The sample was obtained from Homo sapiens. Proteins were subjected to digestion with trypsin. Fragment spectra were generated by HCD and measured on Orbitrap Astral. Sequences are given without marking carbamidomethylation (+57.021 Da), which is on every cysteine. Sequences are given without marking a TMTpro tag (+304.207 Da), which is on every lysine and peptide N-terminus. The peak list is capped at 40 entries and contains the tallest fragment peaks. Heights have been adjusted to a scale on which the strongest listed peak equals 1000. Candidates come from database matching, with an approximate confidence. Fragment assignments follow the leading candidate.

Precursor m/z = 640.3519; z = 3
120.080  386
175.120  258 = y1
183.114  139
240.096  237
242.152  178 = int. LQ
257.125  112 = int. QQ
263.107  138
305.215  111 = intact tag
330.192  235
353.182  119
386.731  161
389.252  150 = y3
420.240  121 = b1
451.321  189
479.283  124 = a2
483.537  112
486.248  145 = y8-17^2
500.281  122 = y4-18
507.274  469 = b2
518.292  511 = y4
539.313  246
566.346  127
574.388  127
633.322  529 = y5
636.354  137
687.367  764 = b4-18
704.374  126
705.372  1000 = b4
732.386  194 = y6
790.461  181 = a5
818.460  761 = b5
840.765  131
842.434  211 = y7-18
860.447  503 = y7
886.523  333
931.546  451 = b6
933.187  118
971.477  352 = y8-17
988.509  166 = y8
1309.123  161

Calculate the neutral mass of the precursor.
First m/z − 1.00728, then × 3: 1918.034 Da.

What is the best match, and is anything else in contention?
DSPTILQQVDETLR (confident)

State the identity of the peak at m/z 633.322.
At m/z 633.322: y5, corresponding to the last 5 residues (DETLR), charge 1+.

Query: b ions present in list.
b1, b2, b4, b5 and b6.

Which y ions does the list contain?
y1, y3, y4, y5, y6, y7 and y8.

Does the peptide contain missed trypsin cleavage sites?
Missed sites: 0.